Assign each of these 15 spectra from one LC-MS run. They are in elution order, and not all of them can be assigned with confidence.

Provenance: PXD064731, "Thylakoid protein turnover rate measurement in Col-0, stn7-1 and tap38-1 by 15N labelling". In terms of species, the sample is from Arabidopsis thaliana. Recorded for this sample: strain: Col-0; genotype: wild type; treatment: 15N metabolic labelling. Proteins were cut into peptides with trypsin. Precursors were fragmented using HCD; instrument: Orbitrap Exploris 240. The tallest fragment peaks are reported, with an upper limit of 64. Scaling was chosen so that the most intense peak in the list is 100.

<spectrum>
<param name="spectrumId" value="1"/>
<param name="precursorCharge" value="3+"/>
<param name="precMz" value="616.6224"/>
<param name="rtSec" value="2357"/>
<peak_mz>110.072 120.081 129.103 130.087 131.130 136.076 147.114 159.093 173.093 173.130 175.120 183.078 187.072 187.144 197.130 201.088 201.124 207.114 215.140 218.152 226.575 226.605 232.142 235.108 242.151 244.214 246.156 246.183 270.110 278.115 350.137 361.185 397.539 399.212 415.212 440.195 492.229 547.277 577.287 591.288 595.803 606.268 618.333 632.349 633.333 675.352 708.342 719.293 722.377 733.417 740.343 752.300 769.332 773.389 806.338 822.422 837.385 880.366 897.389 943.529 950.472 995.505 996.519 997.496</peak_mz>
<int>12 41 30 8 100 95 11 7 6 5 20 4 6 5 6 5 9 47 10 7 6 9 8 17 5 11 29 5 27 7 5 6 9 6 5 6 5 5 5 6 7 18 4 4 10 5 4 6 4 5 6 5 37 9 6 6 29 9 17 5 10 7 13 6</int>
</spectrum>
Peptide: KM[Oxidation]LFDGEIQYNMDAR as its M+1 isotope, probability 99%
PTMs: oxidation on M2
Calculated mass: 1845.8390 Da
Cleavages seen: 9 of 14
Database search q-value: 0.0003
Identified fragments:
175.120: y1
246.156: y2
361.185: y3
492.229: y4
606.268: y5
769.332: y6
897.389: y7
708.342: b6
837.385: b7
950.472: b8
752.300: y6-17
880.366: y7-17
440.195: y7-18^2
773.389: b7-64
120.081: imm F
136.076: imm Y

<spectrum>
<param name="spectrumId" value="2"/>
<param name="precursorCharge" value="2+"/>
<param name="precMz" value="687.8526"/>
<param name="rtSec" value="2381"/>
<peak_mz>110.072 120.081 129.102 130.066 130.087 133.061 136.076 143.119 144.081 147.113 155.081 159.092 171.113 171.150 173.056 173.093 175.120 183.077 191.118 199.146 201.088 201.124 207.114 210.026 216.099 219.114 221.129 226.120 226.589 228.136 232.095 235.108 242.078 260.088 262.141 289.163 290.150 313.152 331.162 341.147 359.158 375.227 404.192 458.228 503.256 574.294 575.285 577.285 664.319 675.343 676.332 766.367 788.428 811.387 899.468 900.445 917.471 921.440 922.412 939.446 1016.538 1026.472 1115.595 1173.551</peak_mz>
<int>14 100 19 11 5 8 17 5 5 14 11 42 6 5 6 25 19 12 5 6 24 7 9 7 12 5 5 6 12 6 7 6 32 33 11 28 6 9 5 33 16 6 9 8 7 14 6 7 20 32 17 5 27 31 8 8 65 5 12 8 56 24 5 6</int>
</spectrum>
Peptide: DGSVVQ[Deamidated]LTAVDNR, probability 99%
PTMs: deamidation on Q6
Calculated mass: 1373.6787 Da
Cleavages seen: 11 of 12
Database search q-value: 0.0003
Identified fragments:
175.120: y1
289.163: y2
404.192: y3
503.256: y4
574.294: y5
675.343: y6
788.428: y7
917.471: y8
1016.538: y9
173.056: b2
260.088: b3
359.158: b4
458.228: b5
899.468: y8-18
900.445: y8-17
242.078: b3-18
341.147: b4-18
232.095: a3
331.162: a4
143.119: internal AV-28
155.081: internal TA-18
171.113: internal AV
171.150: internal VV-28
173.093: internal TA
199.146: internal VV

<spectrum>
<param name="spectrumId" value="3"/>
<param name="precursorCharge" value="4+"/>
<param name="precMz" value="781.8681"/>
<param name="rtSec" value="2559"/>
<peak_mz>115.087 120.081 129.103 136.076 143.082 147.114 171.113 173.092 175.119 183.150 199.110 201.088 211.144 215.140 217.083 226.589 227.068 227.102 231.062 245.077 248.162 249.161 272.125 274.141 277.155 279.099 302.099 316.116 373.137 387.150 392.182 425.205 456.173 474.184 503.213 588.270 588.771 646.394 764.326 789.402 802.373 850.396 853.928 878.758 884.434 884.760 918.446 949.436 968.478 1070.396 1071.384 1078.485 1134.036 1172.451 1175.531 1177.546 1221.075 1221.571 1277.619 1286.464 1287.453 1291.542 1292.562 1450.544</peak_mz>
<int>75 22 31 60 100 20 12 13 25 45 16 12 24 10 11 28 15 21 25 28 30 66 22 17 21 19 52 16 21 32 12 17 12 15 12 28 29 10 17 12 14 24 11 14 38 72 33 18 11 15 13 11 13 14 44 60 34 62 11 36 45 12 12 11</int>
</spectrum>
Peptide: DDAATPLSSSDQTQ[Deamidated]ETETKEVEDTIEKR, probability 50%; DDAATPLSSSDQ[Deamidated]TQETETKEVEDTIEKR, probability 35%
Positional isomers that this scan does not fully resolve.
Identified fragments, taking the likeliest candidate:
175.119: y1
646.394: y5
789.402: y13^2
853.928: y14^2
918.446: y15^2
1134.036: y19^2
1177.546: y20^2
1221.075: y21^2
1277.619: y22^2
884.434: y23^3
231.062: b2
302.099: b3
373.137: b4
474.184: b5
456.173: b5-18
1221.571: y21^2 M+1

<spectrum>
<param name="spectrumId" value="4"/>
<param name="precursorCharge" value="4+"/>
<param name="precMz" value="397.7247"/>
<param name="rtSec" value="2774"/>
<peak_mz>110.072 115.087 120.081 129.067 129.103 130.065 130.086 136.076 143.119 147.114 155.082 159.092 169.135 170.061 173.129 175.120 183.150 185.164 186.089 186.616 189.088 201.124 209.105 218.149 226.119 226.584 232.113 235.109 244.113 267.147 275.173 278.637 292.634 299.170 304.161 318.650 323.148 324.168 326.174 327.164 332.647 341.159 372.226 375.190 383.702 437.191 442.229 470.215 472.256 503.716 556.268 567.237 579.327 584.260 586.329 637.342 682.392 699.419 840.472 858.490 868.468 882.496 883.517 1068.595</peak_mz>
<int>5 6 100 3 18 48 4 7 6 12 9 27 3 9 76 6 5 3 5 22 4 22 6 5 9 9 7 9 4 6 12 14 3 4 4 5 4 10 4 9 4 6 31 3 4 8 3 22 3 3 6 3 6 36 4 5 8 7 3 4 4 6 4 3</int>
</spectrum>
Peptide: TVISDRPLWFPGAK as its M+1 isotope, probability 99%
PTMs: none
Calculated mass: 1585.8617 Da
Cleavages seen: 8 of 13
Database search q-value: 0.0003
Identified fragments:
147.114: y1
218.149: y2
275.173: y3
372.226: y4
186.616: y4^2
637.342: y11^2
201.124: b2
882.496: b8
1068.595: b9
129.103: y1-18
130.086: y1-17
173.129: a2
129.067: internal GA
155.082: internal PG
226.119: internal PGA
472.256: internal ISDR
120.081: imm F
159.092: imm W

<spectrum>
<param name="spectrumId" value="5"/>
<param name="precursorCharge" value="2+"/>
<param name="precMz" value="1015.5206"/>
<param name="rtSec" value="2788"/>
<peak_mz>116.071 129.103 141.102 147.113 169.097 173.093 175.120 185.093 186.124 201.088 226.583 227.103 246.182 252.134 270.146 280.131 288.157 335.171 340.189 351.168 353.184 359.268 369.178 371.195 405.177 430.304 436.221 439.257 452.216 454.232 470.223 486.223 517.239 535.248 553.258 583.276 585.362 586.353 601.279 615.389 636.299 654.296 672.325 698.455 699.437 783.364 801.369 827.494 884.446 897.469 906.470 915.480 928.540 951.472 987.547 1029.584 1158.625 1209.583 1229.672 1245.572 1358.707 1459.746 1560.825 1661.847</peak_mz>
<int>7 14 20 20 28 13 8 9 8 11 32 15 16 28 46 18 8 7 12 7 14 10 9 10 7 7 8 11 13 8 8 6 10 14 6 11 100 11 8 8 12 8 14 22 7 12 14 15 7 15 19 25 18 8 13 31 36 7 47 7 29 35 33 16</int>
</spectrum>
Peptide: EAPATTTEAETTELPEIVK, probability 99%
PTMs: none
Calculated mass: 2029.0103 Da
Cleavages seen: 15 of 18
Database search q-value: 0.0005
Identified fragments:
147.113: y1
246.182: y2
359.268: y3
585.362: y5
698.455: y6
827.494: y7
928.540: y8
1029.584: y9
1158.625: y10
1229.672: y11
1358.707: y12
1459.746: y13
1560.825: y14
1661.847: y15
915.480: y17^2
201.088: b2
369.178: b4
470.223: b5
672.325: b7
801.369: b8
129.103: y1-18
906.470: y17-18^2
280.131: b3-18
351.168: b4-18
452.216: b5-18
553.258: b6-18
783.364: b8-18
173.093: a2
270.146: a3
141.102: internal AP-28
169.097: internal AP
227.103: internal PE
340.189: internal ELP
371.195: internal PATT
439.257: internal PEIV

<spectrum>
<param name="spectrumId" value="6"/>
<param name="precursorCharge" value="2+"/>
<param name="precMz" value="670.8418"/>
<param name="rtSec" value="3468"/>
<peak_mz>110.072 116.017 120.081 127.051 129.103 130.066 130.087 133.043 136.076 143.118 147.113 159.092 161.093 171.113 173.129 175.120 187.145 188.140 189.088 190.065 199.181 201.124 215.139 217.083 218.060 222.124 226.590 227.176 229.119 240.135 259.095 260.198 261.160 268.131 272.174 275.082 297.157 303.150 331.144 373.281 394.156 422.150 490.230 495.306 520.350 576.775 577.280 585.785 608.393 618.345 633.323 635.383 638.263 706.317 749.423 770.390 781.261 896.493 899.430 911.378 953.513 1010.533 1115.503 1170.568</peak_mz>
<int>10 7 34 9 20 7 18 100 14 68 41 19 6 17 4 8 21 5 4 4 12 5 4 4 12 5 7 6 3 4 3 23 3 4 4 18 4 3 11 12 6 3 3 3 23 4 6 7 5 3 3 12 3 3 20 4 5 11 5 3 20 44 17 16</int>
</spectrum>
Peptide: GLC[Carbamidomethyl]GGFNN[Deamidated]FIIK, probability 95%
PTMs: carbamidomethylation on C3 and deamidation on N8
Calculated mass: 1339.6595 Da
Cleavages seen: 10 of 11
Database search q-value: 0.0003
Identified fragments:
147.113: y1
260.198: y2
373.281: y3
520.350: y4
635.383: y5
749.423: y6
896.493: y7
953.513: y8
1010.533: y9
1170.568: y10
585.785: y10^2
171.113: b2
331.144: b3
129.103: y1-18
130.087: y1-17
618.345: y5-17
577.280: y10-17^2
143.118: a2
303.150: a3
190.065: internal C[Carbamidomethyl]G-28
199.181: internal II-28
218.060: internal C[Carbamidomethyl]G
227.176: internal II
261.160: internal FI
275.082: internal C[Carbamidomethyl]GG
422.150: internal C[Carbamidomethyl]GGF
490.230: internal NN[Deamidated]FI
120.081: imm F
133.043: imm C(cam)

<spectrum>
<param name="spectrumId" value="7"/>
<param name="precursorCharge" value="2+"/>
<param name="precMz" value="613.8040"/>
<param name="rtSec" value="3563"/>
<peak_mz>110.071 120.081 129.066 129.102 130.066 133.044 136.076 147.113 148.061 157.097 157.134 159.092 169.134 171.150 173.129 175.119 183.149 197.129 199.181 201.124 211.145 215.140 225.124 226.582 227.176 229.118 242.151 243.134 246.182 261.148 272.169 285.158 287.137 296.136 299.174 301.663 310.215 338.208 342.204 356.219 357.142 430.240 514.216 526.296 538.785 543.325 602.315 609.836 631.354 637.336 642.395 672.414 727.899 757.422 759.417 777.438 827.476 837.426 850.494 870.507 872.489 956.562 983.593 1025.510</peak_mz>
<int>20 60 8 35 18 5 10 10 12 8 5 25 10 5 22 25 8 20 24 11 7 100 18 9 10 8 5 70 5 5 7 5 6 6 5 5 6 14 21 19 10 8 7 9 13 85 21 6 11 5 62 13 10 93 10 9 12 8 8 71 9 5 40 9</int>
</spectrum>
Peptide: no peptide assigned

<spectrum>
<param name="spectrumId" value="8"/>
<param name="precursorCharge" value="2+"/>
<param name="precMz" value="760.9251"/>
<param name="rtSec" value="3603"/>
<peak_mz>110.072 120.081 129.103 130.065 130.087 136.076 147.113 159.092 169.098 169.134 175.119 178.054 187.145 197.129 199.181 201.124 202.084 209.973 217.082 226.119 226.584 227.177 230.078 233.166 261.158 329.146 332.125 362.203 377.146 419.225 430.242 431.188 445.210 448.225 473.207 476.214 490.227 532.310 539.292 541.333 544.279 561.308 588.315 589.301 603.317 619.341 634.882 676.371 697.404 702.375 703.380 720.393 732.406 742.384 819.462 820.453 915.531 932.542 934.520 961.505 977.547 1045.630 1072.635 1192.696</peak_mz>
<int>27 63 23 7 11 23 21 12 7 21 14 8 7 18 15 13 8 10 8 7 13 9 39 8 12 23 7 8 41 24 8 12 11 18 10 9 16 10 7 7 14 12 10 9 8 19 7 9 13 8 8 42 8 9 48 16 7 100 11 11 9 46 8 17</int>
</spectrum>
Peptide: VN[Deamidated]NFILVTSLGTNK, probability 85%; VNN[Deamidated]FILVTSLGTNK, probability 15%
Positional isomers that this scan does not fully resolve.
PTMs: deamidation on N2
Calculated mass: 1519.8246 Da
Cleavages seen: 11 of 13
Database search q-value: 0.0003
Identified fragments, taking the likeliest candidate:
147.113: y1
261.158: y2
362.203: y3
419.225: y4
532.310: y5
619.341: y6
720.393: y7
819.462: y8
932.542: y9
1045.630: y10
1192.696: y11
329.146: b3
476.214: b4
589.301: b5
129.103: y1-18
130.087: y1-17
199.181: internal IL-28
201.124: internal VT
202.084: internal N[Deamidated]N-28
227.177: internal IL
230.078: internal N[Deamidated]N
377.146: internal N[Deamidated]NF
490.227: internal N[Deamidated]NFI
120.081: imm F

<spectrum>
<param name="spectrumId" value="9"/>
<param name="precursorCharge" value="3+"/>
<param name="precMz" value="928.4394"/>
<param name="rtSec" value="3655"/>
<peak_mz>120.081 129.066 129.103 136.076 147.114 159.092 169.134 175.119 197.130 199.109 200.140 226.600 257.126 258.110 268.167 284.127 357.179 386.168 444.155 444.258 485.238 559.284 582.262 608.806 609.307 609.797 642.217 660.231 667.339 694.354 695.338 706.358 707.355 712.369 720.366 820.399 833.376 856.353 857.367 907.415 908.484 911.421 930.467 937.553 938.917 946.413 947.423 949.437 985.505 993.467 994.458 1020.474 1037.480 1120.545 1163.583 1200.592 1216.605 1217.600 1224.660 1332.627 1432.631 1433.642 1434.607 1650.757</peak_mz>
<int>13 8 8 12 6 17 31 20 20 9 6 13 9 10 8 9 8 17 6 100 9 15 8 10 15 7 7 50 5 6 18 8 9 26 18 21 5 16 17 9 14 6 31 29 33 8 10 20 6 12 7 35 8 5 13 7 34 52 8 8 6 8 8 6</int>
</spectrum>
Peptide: GAQ[Deamidated]QVNLPVPEGC[Carbamidomethyl]TDPVAENFDPTAR, probability 50%; GAQQ[Deamidated]VNLPVPEGC[Carbamidomethyl]TDPVAENFDPTAR, probability 50%
Positional isomers that this scan does not fully resolve.
Identified fragments, taking the likeliest candidate:
175.119: y1
444.258: y4
559.284: y5
706.358: y6
820.399: y7
949.437: y8
1020.474: y9
1216.605: y11
608.806: y11^2
129.066: b2
258.110: b3
386.168: b4
485.238: b5
712.369: b7
908.484: b9
582.262: b6-17
694.354: b7-18
695.338: b7-17
268.167: internal PVA
284.127: internal PEG
357.179: internal Q[Deamidated]QV
444.155: internal PEGC[Carbamidomethyl]
660.231: internal PEGC[Carbamidomethyl]TD
120.081: imm F
609.307: y11^2 M+1

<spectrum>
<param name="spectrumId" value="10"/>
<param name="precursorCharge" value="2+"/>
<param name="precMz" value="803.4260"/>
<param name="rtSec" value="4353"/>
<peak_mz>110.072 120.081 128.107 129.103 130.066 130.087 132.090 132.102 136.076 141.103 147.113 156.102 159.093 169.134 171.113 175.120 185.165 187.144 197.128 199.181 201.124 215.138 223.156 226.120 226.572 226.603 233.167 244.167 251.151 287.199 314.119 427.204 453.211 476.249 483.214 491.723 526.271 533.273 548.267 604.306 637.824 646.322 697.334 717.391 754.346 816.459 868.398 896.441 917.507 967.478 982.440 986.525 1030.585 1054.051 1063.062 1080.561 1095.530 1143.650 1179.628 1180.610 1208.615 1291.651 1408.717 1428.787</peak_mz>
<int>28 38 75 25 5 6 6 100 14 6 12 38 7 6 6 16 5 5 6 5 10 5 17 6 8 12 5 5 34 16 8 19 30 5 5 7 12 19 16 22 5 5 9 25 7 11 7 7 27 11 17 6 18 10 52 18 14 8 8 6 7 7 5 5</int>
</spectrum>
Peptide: LDTFYQKAIVDHR, probability 25%
Identified fragments:
175.120: y1
427.204: y3
526.271: y4
896.441: b7
967.478: b8
1080.561: b9
1179.628: b10
110.072: imm H
120.081: imm F
136.076: imm Y

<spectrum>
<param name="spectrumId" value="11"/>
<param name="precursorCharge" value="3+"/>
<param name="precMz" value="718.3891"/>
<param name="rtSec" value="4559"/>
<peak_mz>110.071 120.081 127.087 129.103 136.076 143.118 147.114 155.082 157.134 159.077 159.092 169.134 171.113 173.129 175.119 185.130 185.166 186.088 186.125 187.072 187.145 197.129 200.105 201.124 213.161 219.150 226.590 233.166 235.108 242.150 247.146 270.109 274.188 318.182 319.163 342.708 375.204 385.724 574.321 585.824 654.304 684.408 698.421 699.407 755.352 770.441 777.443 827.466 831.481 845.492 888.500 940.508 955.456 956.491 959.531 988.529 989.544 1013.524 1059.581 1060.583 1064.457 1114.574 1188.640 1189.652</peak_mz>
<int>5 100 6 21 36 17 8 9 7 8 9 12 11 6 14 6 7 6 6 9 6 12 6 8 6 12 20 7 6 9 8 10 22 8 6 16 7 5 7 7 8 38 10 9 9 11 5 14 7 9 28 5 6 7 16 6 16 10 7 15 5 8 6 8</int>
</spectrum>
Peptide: LGFFIQAYVTGEGPVENLAK, probability 99%
PTMs: none
Calculated mass: 2152.1205 Da
Cleavages seen: 8 of 19
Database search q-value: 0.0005
Identified fragments:
147.114: y1
574.321: y5
770.441: y7
385.724: y7^2
827.466: y8
1013.524: y10
1114.574: y11
171.113: b2
318.182: b3
129.103: y1-18
201.124: y2-17
143.118: a2
120.081: imm F
136.076: imm Y

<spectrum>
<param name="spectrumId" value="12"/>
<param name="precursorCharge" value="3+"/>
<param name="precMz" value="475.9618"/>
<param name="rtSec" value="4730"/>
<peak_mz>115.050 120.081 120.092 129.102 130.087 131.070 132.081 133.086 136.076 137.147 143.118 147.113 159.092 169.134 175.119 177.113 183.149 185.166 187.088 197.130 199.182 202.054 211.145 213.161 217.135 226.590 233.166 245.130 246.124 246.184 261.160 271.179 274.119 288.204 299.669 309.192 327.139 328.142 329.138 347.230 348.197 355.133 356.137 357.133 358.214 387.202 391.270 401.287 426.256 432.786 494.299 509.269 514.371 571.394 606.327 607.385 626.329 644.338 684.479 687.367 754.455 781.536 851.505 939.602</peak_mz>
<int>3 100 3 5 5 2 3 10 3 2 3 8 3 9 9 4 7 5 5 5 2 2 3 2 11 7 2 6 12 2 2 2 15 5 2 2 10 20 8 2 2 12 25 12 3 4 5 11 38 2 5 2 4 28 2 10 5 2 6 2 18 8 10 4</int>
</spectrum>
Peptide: SWIVGTPLGIIIR as its M+1 isotope, probability 99%
PTMs: none
Calculated mass: 1423.8551 Da
Cleavages seen: 10 of 12
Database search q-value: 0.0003
Identified fragments:
175.119: y1
288.204: y2
401.287: y3
514.371: y4
571.394: y5
684.479: y6
781.536: y7
391.270: y7^2
939.602: y9
274.119: b2
387.202: b3
644.338: b6
271.179: y2-17
432.786: y8-18^2
626.329: b6-18
246.124: a2
159.092: imm W

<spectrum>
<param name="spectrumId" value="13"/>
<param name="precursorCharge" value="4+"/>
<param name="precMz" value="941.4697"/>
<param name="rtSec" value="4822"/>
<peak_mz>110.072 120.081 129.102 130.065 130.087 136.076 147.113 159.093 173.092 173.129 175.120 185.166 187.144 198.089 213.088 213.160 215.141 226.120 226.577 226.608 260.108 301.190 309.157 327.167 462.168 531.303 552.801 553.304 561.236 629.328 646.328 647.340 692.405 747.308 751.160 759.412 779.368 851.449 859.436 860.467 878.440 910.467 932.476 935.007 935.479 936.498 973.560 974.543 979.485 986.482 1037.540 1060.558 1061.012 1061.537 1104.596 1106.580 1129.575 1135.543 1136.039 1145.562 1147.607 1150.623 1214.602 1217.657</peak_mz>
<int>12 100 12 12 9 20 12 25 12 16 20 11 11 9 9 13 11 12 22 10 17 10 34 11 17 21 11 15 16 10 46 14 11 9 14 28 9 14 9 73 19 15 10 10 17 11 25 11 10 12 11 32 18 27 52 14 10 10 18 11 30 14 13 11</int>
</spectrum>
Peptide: MQSDVWGSISDQGVVTHITGGNFAQSSITIN[Deamidated]GWLR, probability 90%
PTMs: deamidation on N31
Calculated mass: 3761.8108 Da
Cleavages seen: 13 of 34
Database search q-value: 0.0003
Identified fragments:
175.120: y1
531.303: y4
646.328: y5
759.412: y6
860.467: y7
973.560: y8
1060.558: y9
1147.607: y10
260.108: b2
462.168: b4
561.236: b5
747.308: b6
1135.543: b22^2
629.328: y11-18^2
187.144: internal IT-28
215.141: internal IT
110.072: imm H
120.081: imm F
159.093: imm W
1136.039: b22^2 M+1

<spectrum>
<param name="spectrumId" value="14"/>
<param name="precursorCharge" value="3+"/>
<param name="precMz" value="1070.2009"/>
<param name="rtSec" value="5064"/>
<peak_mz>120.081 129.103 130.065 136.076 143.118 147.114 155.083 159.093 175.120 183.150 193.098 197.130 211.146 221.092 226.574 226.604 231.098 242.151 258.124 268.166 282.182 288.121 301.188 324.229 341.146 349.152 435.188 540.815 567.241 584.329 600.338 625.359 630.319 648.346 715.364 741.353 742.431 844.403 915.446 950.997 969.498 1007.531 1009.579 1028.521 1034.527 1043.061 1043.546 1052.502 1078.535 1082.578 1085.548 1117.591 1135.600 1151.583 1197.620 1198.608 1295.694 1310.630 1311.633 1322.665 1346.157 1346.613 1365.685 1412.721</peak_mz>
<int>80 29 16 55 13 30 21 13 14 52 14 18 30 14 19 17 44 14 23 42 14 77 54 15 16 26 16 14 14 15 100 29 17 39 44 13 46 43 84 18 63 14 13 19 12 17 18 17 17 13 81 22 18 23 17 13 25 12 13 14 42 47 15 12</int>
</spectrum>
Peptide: GYQISQFDIPIASGGYVDVDIPLEFGGGHR as its M+1 isotope, probability 90%
PTMs: none
Calculated mass: 3206.5673 Da
Cleavages seen: 8 of 29
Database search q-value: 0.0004
Identified fragments:
175.120: y1
630.319: y6
969.498: y9
1082.578: y10
1197.620: y11
1078.535: y21^2
221.092: b2
349.152: b3
1052.502: b9
741.353: y7-18
193.098: a2
120.081: imm F
136.076: imm Y

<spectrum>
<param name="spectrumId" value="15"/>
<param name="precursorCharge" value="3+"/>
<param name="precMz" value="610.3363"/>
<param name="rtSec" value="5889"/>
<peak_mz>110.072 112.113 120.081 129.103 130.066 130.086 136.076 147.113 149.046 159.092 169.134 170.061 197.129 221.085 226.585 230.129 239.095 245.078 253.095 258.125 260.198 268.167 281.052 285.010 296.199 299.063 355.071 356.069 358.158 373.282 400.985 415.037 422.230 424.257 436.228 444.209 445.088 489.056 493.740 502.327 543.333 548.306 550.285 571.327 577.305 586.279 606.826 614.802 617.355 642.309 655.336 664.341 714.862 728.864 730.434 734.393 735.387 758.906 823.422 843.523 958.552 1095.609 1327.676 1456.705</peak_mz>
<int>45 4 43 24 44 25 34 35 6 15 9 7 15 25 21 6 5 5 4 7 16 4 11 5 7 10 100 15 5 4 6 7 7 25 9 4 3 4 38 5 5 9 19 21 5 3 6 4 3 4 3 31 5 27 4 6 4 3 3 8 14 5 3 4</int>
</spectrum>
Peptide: NVEERSVRDLEELLK, probability 55%
Identified fragments:
147.113: y1
260.198: y2
373.282: y3
502.327: y4
1327.676: b11
664.341: b11^2
1456.705: b12
728.864: b12^2
129.103: y1-18
130.086: y1-17
735.387: y12-17^2
655.336: b11-18^2